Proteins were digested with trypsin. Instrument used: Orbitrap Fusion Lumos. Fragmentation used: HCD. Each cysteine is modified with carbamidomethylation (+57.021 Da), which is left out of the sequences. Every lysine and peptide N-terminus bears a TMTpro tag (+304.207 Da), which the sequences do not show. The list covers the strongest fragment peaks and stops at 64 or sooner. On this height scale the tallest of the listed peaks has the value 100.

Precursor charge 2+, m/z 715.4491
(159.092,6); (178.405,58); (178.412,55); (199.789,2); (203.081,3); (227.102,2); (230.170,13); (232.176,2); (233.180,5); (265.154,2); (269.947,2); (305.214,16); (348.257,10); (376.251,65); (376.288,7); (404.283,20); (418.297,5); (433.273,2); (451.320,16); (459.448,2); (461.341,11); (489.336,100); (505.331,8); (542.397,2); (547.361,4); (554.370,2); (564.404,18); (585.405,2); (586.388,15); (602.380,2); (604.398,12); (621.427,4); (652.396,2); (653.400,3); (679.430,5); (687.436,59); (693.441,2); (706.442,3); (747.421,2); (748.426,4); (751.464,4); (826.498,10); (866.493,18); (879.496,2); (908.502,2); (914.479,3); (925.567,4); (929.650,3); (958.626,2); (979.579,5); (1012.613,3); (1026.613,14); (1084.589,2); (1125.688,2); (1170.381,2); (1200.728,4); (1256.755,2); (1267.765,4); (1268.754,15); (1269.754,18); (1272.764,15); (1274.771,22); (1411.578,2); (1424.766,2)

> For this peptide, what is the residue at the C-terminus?
It is lysine (K).

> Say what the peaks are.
{"305.214": "whole tag", "376.288": "a1", "404.283": "b1", "451.320": "y1", "505.331": "b2", "564.404": "y2", "586.388": "b3-18", "604.398": "b3", "679.430": "y3", "706.442": "precursor-18^2+", "751.464": "b4", "826.498": "y4", "866.493": "b5", "925.567": "y5", "979.579": "b6", "1026.613": "y6"}

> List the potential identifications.
1. VTVFDLK (confidence 0.99)